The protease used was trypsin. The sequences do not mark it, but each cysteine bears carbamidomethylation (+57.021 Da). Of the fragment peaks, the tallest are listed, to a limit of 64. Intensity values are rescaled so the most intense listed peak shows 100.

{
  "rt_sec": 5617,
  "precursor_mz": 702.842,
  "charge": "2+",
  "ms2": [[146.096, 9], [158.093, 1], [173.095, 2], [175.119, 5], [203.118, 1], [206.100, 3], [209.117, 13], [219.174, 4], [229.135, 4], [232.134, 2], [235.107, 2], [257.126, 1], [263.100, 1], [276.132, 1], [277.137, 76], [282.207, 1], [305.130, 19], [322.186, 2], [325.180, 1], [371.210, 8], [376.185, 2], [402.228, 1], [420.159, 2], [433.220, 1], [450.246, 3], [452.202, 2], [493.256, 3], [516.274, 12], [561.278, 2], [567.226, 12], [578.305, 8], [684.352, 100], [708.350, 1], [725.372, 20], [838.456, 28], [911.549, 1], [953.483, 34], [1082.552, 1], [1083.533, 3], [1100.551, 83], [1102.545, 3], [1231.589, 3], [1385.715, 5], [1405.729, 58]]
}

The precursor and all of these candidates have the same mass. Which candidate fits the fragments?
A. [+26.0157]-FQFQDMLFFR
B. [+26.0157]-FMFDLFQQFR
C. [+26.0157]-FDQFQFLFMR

B: [+26.0157]-FMFDLFQQFR. Compare the matched b and y ions: 3 for A, 12 for B and 2 for C.

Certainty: 85%
Fragment assignments:
146.10: a1
158.09: y1-17
175.12: y1
235.11: internal FD-28
257.13: internal QQ
263.10: internal FD
276.13: internal FQ
277.14: a2
305.13: b2
322.19: y2
376.19: internal FDL
433.22: y3-17
450.25: y3
452.20: b3
561.28: y4-17
567.23: b4
578.31: y4
708.35: y5-17
725.37: y5
838.46: y6
953.48: y7
1083.53: y8-17
1100.55: y8
1231.59: y9